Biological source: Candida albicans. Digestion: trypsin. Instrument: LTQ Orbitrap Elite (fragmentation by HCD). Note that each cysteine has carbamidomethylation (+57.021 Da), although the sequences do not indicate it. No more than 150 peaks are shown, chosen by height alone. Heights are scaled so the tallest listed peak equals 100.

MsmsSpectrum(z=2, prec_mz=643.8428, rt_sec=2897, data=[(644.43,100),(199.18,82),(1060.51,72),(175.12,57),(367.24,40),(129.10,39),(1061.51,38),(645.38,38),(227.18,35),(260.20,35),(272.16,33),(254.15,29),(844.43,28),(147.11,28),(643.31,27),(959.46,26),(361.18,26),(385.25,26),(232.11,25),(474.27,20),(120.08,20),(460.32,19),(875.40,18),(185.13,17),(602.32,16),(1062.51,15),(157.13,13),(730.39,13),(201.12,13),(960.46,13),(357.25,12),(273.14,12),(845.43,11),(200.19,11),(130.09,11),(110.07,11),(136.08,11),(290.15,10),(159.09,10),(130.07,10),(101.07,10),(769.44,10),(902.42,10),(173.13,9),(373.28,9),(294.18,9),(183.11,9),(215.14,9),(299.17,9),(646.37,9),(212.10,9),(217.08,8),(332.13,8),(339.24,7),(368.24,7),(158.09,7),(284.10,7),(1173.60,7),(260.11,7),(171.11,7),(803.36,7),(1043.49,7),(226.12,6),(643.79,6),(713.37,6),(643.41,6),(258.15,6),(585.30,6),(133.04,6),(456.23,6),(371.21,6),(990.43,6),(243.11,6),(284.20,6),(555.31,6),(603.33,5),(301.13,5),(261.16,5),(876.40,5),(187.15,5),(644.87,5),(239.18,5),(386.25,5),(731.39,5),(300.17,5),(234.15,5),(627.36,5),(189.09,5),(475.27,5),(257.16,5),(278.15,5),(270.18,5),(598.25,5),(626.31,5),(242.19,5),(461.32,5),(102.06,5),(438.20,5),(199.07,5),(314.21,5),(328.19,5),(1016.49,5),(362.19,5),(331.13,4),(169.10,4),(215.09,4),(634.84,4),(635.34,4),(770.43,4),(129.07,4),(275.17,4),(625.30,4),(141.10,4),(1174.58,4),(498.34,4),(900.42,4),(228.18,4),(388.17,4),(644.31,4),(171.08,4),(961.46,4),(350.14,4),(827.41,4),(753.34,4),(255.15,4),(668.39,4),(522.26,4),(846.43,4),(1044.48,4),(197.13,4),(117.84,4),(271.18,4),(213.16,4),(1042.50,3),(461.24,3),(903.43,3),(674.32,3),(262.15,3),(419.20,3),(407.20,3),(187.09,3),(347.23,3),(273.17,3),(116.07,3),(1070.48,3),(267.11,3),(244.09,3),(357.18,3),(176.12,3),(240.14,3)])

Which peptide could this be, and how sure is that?
LLTDNQQLADR - 0.99

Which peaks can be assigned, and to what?
Q immonium = 101.07; y1-17 = 158.09; y1 = 175.12; y1+i = 176.12; a2 = 199.18; a2+i = 200.19; b2 = 227.18; b2+i = 228.18; y2 = 290.15; internal TDN = 331.13; y6-17^2 = 357.18; y3 = 361.18; y3+i = 362.19; y4 = 474.27; y4+i = 475.27; y5-17 = 585.30; p-18^2 = 634.84; p-18^2+i = 635.34; y6-17 = 713.37; y6 = 730.39; y6+i = 731.39; y7-17 = 827.41; y7 = 844.43; y7+i = 845.43; y7+2i = 846.43; y8 = 959.46; y8+i = 960.46; y8+2i = 961.46; y9-18 = 1042.50; y9-17 = 1043.49; y9-17+i = 1044.48; y9 = 1060.51; y9+i = 1061.51; y9+2i = 1062.51; y10 = 1173.60

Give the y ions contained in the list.
y1, y2, y3, y4, y6, y7, y8, y9 and y10.

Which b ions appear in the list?
b2.

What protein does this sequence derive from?
Ecm29p (ECM29, A0A1D8PKU7), residues 1129 to 1139.